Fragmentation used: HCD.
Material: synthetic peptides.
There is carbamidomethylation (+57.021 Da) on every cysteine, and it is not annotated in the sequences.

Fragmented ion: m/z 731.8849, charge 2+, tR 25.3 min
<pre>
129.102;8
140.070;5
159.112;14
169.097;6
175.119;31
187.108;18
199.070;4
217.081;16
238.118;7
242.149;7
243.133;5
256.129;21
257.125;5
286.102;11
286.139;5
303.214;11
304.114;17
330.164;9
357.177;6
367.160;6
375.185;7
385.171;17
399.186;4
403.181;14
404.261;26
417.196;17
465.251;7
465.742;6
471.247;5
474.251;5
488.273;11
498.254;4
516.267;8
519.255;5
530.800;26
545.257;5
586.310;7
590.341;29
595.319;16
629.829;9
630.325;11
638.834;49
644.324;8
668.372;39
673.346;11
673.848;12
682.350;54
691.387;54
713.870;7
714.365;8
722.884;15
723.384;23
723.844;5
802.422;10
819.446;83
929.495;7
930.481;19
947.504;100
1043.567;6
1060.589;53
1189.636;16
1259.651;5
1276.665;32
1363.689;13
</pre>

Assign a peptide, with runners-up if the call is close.
VSSELQQTWTKR 0.99

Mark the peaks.
a2: 159.11
b2-H2O: 169.10
y1: 175.12
b2: 187.11
int. SE-H2O: 199.07
int. SE: 217.08
int. LQ: 242.15
int. EL: 243.13
b3-H2O: 256.13
int. QQ: 257.13
int. SSE-H2O: 286.10
y2: 303.21
int. SSE: 304.11
int. SEL: 330.16
a4: 375.19
b4-H2O: 385.17
b4: 403.18
y3: 404.26
int. SSEL: 417.20
y7-H2O^2+: 465.25
y7-NH3^2+: 465.74
y7^2+: 474.25
a5: 488.27
b5-H2O: 498.25
b5: 516.27
y8^2+: 530.80
y9-H2O^2+: 586.31
y4: 590.34
y9^2+: 595.32
y10-H2O^2+: 629.83
y10-NH3^2+: 630.33
y10^2+: 638.83
b6: 644.32
y11-H2O^2+: 673.35
y11-H2O^2+ isotope: 673.85
y11^2+: 682.35
y5: 691.39
p-H2O^2+: 722.88
p-H2O^2+ isotope: 723.38
y6-NH3: 802.42
y6: 819.45
y7-H2O: 929.50
y7-NH3: 930.48
y7: 947.50
y8-NH3: 1043.57
y8: 1060.59
y9: 1189.64
y10: 1276.67
y11: 1363.69

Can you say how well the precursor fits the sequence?
Using the theoretical m/z of 731.8861, one obtains an error of -1.6 ppm.

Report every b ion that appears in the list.
b2, b4, b5 and b6.

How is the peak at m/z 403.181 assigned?
What appears at m/z 403.181 is b4, namely the first 4 residues (VSSE), charge 1+.

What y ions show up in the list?
y1, y2, y3, y4, y5, y6, y7, y8, y9, y10 and y11.